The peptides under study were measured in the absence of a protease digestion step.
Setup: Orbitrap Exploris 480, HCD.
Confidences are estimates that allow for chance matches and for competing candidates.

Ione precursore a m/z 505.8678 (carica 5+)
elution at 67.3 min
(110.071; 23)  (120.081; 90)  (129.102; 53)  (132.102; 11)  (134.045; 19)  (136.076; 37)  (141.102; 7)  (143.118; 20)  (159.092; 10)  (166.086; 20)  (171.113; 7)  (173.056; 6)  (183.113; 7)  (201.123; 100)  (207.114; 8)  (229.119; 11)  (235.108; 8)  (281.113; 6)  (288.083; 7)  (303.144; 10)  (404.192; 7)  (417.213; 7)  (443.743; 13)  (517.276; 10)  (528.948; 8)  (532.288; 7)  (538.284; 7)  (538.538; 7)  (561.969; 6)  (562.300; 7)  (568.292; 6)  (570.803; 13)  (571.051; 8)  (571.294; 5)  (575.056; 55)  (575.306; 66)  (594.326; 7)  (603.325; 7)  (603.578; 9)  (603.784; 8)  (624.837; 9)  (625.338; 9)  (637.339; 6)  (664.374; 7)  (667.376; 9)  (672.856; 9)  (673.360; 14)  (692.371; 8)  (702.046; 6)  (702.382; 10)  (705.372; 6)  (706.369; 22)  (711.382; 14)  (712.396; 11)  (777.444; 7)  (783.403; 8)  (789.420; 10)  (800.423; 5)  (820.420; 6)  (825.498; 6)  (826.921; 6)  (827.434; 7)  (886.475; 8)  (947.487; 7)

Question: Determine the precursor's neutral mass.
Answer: It comes to 2524.303 Da, via (m/z − 1.00728) × 5.

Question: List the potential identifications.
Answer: DLFRYFVHREIYPGSKITHF
Est. probability: 99%

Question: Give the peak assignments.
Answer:
m/z 166.09: y1
m/z 303.14: y2
m/z 404.19: y3
m/z 517.28: y4
m/z 789.42: y7
m/z 886.48: y8
m/z 443.74: y8^2
m/z 528.95: y13^3
m/z 561.97: y14^3
m/z 229.12: b2
m/z 532.29: b4
m/z 820.42: b12^2
m/z 637.34: y11-H2O^2
m/z 201.12: a2
m/z 562.30: internal REIY
m/z 110.07: immonium H
m/z 120.08: immonium F
m/z 136.08: immonium Y

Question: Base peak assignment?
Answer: That's a2 at m/z 201.123, in other words the first 2 residues (DL), charge 1+, minus CO.

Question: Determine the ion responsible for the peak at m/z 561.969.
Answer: m/z 561.969 is assigned as y14^3, that is, the last 14 residues (VHREIYPGSKITHF), charge 3+.

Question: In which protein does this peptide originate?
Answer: Magnesium-dependent phosphatase 1 (MDP1, Q86V88, Homo sapiens), residues 85 to 104.

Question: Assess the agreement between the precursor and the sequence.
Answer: Against the calculated m/z of 505.8676, the error is +0.4 ppm.